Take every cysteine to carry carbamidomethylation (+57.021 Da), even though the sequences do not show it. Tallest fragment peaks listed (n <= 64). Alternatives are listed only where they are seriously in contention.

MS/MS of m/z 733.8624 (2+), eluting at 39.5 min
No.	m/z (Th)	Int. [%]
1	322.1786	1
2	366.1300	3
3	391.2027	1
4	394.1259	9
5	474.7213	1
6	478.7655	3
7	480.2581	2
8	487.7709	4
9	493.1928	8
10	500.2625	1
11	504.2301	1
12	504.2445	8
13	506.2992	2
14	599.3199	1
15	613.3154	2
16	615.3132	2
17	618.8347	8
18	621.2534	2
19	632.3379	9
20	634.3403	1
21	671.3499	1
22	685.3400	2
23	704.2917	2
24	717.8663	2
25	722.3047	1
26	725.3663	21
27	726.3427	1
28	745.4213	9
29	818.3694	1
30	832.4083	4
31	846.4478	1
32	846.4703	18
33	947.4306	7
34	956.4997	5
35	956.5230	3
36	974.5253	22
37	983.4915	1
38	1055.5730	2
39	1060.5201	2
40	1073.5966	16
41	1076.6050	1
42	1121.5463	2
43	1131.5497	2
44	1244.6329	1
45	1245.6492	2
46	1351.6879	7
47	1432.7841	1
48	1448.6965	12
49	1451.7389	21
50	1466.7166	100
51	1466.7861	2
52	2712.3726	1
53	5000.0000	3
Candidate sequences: {"DDYVQTLKEEAR": "99%"}
Mods: none; Elemental formula: C62H99N17O24; Theoretical neutral mass: 1465.7049 Da; Precursor error: +3.7 ppm; Share of listed intensity explained: 68%
Identified fragments:
a3	366.1300
b3	394.1259
y8-H2O++	478.7655
y8++	487.7709
b4	493.1928
y4	504.2445
y5-NH3	615.3132
y10++	618.8347
b5	621.2534
y5	632.3379
b6-H2O	704.2917
b6	722.3047
y6	745.4213
y7	846.4703
y8-H2O	956.5230
y8	974.5253
y9	1073.5966
y11	1351.6879
prec	1466.7166

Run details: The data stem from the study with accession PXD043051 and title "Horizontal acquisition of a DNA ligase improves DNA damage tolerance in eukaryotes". The sample originates from Adineta vaga. Cleaved with trypsin. The mass spectrometer used for acquisition was timsTOF Pro.